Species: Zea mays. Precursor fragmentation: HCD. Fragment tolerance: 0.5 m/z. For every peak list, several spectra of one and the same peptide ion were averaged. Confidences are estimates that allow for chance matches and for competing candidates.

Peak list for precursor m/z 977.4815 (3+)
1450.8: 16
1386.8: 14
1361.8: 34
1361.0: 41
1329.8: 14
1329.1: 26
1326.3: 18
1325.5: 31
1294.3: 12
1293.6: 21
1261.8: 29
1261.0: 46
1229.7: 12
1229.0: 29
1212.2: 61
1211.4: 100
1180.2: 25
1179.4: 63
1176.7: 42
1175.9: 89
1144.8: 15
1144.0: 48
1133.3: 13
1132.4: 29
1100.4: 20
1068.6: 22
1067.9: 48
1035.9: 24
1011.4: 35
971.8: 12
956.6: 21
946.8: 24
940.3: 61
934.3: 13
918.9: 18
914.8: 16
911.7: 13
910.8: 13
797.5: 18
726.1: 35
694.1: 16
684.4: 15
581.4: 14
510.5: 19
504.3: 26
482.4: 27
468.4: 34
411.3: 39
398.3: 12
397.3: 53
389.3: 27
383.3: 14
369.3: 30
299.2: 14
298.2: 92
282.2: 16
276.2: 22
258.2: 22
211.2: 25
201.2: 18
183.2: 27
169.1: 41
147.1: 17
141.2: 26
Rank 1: IPAEVASEIEAAIADLRQEM(ox)ASDDIEK, 99%
Mods: oxidation on M20; Molecular formula: C123H204N32O48S; Intensity explained: 46%; Bond coverage: 15 of 26; Order not fixed by the main ion series: I1-P2, A12-D15, L16-D23
Ions assigned:
- y1, 147.1
- y2, 276.2
- y3, 389.3
- y4, 504.3
- y12, 1450.8
- y12++, 726.1
- y16++, 910.8
- y17++, 946.8
- y18++, 1011.4
- y19++, 1067.9
- y20++, 1132.4
- y21++, 1175.9
- y22++, 1211.4
- y23++, 1261.0
- y24++, 1325.5
- y25++, 1361.0
- b2, 211.2
- b3, 282.2
- b4, 411.3
- b5, 510.5
- b6, 581.4
- y2-H2O, 258.2
- b20-H2O++, 1068.6
- a2, 183.2
- a4, 383.3
- a5, 482.4
- b16++ or b8, 797.5
- precursor-H2O+++, 971.8